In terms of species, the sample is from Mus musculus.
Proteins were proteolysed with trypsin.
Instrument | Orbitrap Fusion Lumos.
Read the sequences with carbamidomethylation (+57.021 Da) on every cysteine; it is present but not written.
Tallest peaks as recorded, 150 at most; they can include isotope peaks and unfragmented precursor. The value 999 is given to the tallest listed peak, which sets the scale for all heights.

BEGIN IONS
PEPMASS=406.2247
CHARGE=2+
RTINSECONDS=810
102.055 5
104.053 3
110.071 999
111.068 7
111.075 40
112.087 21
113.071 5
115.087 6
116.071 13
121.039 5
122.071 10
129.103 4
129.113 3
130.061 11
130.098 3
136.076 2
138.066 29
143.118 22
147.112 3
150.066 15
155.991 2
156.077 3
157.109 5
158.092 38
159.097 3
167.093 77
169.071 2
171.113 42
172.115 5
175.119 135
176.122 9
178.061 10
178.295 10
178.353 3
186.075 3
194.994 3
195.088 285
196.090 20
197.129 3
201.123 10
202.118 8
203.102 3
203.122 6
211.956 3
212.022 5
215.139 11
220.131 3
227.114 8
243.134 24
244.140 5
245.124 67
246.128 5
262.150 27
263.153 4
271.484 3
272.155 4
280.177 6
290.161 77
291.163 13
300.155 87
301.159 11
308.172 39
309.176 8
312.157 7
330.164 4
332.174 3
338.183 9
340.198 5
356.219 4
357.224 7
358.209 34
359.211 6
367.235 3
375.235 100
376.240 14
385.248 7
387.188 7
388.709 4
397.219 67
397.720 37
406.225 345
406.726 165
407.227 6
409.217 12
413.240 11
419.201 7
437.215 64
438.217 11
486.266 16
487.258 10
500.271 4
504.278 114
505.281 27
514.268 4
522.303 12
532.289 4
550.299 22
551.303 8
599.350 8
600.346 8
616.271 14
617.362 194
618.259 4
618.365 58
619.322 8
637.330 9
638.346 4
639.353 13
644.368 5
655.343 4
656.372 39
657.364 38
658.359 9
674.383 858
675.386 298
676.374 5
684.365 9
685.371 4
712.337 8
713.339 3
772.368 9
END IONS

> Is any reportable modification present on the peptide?
No modification to report.

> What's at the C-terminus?
Arginine, symbol R.

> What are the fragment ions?
  102.055 immonium E
  110.071 immonium H
  111.075 immonium H isotope
  112.087 immonium R-NH3
  129.113 immonium R
  143.118 int GL-CO
  157.109 y1-H2O
  158.092 y1-NH3
  159.097 y1-NH3 isotope
  167.093 a2
  171.113 int GL
  172.115 int GL isotope
  175.119 y1
  176.122 y1 isotope
  195.088 b2
  196.090 b2 isotope
  201.123 int IS
  215.139 int LE-CO
  243.134 int LE
  244.140 y2-H2O
  245.124 y2-NH3
  246.128 y2-NH3 isotope
  262.150 y2
  263.153 y2 isotope
  280.177 a3
  290.161 b3-H2O
  291.163 b3-H2O isotope
  300.155 int GLE
  301.159 int GLE isotope
  308.172 b3
  309.176 b3 isotope
  312.157 int EIS-H2O
  330.164 int EIS
  356.219 int LEI
  357.224 y3-H2O
  358.209 y3-NH3
  359.211 y3-NH3 isotope
  375.235 y3
  376.240 y3 isotope
  397.219 p-H2O 2+
  397.720 p-H2O 2+ isotope
  406.225 p 2+
  406.726 p 2+ isotope
  407.227 p 2+ 2nd isotope
  409.217 a4
  413.240 int GLEI
  419.201 b4-H2O
  437.215 b4
  438.217 b4 isotope
  486.266 y4-H2O
  504.278 y4
  505.281 y4 isotope
  522.303 a5
  532.289 b5-H2O
  550.299 b5
  551.303 b5 isotope
  599.350 y5-H2O
  617.362 y5
  618.365 y5 isotope
  619.322 b6-H2O
  637.330 b6
  656.372 y6-H2O
  674.383 y6
  675.386 y6 isotope

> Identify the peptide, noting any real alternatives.
- HGLEISR - firm

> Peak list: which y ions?
y1, y2, y3, y4, y5 and y6.

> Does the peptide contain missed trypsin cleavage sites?
None.

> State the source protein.
Lipopolysaccharide-responsive and beige-like anchor protein (Lrba, Q9ESE1), residues 1269 to 1275.